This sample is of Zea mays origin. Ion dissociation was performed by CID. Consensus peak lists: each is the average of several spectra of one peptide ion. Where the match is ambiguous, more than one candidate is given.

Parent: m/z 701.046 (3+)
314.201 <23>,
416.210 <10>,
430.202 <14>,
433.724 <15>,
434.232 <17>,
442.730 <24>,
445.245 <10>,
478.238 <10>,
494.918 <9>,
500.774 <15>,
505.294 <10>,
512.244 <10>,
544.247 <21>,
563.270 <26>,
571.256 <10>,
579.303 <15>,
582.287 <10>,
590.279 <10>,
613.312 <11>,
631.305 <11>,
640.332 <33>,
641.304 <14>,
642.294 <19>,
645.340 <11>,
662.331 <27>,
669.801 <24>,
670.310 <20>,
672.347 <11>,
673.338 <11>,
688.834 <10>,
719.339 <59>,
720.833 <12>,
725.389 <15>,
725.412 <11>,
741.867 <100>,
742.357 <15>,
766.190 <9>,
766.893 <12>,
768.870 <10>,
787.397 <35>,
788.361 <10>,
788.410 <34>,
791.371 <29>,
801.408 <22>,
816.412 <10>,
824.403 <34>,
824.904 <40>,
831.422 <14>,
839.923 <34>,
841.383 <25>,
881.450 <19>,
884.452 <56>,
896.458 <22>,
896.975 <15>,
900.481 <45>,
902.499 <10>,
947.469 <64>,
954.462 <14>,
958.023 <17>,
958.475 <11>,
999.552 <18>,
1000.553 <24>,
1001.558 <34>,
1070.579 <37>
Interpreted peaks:
640.332	y6
787.397	y7 +F
884.452	y8 +P
442.730	y8(2+)
958.023	y18(2+)
1001.558	y19(2+) +S
631.305	b6
801.408	b8 +VA
900.481	b9 +V
999.552	b10 +V
1070.579	b11 +A
433.724	y8-H2O(2+)
613.312	b6-H2O
816.412	b16-H2O(2+)
445.245	int(PLPH)
641.304	int(PFTSHA)
788.410	y7+i
First choice: [Acetyl]-GSPLPHVAVVAFPFTSHAPK
Match confidence: almost certain, 99%
Mods: acetylation on the N-terminus | Intensity explained: 31% | Order taken from the database: P3-H6, V7-A8, T15-K20